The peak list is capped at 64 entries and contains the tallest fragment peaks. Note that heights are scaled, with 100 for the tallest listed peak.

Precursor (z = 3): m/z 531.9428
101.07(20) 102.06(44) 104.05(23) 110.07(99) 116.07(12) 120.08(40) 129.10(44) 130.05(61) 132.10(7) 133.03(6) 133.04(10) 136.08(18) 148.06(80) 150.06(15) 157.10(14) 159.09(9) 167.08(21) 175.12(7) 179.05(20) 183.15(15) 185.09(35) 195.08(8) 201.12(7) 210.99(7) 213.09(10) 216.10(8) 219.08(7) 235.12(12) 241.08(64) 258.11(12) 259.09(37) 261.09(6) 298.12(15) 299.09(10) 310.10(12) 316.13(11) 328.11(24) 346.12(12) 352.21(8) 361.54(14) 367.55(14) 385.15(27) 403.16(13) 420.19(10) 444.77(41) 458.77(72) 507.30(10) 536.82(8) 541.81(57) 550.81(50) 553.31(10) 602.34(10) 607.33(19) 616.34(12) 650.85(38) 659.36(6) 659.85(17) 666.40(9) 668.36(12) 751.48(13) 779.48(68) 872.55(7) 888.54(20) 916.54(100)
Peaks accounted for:
  148.06 y(1) +E
  553.31 b(5)
  666.40 b(6) +L
  779.48 b(7) +L
  916.54 b(8) +H
  458.77 b(8)++
  507.30 b(9)++ +P
  550.81 b(10)++ +S
  616.34 b(11)++ +M
  659.85 b(12)++ +S
  130.05 y(1)-H2O
  258.11 y(2)-H2O
  259.09 y(2)-NH3
  346.12 y(3)-NH3
  541.81 b(10)-H2O++
  607.33 b(11)-H2O++
  650.85 b(12)-H2O++
  183.15 a(2)
  751.48 a(7)
  888.54 a(8)
  157.10 internal-PS-CO
  167.08 internal-PS-H2O
  185.09 internal-PS
  216.10 internal-SQ
  219.08 internal-SM
  235.12 internal-HP
  298.12 internal-PSM-H2O
  316.13 internal-PSM
  403.16 internal-PSMS
  101.07 imm Q
  102.06 imm E
  104.05 imm M
  110.07 imm H
Putative peptide: PLARDLLHPSMSQE (0.99)
Molecular formula: C68H112N20O22S; Calculated monoisotopic mass: 1592.7981 Da; Mass error: +5.3 ppm; Share of listed intensity explained: 68%; Backbone bonds with an ion: 9 of 13; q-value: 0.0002; Protein match: 40S ribosomal protein S27 (A0A1I8HZ77); Position in protein: 2-15; Protein's organism: Macrostomum lignano; Residues whose order the peaks leave open: P1-D5

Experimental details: Sample organism: Macrostomum lignano. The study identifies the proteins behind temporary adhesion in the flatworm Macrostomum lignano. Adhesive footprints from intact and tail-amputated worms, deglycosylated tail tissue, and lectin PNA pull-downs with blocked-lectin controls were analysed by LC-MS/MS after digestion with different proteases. Experimental condition: strain: DV1; material: tail tissue; extract: deglycosylated. Cleaved with Lys-N. Mass spectrometer: Q Exactive. Fragmentation method: HCD.